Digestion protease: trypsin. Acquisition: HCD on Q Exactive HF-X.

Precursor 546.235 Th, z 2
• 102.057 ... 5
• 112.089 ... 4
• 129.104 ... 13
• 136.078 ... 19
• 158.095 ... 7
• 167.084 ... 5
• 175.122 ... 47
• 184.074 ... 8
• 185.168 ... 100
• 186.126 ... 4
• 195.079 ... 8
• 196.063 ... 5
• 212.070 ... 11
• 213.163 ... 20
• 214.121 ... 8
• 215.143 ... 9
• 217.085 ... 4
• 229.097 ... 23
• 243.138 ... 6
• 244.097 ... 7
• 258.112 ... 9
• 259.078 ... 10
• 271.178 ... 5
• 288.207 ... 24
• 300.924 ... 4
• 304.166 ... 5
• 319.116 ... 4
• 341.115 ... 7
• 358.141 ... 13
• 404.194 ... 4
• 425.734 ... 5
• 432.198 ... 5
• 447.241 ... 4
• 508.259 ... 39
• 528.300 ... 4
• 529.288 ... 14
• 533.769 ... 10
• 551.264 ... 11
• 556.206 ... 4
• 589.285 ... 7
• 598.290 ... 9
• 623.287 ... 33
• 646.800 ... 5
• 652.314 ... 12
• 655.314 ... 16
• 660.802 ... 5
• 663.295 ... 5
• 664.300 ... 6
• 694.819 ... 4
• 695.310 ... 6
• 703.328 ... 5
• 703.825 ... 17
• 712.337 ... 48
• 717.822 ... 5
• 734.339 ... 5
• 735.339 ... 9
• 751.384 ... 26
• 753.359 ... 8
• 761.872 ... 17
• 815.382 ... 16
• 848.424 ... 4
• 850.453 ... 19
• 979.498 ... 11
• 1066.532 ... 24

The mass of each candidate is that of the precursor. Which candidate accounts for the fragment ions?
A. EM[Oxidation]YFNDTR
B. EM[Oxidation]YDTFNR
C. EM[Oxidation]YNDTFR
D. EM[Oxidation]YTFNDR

D, that is, EM[Oxidation]YTFNDR. b and y ions matched in the spectrum: 3 for A, 3 for B, 3 for C and 5 for D.

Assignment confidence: high
Annotation:
* 175.122 = y1
* 404.194 = y3
* 551.264 = y4
* 652.314 = y5
* 815.382 = y6
* 158.095 = y1-NH3
* 259.078 = b2-H2O
* 102.057 = a1
* 112.089 = imm. R-NH3
* 136.078 = imm. Y
Further peaks fit a co-eluting peptide: IVNNESEVKDGFER (3+, m/z 545.95): b2 213.163, y2 304.166, y4 508.259, y5 623.287, y6 751.384, y7 850.453, y8 979.498, y9 1066.532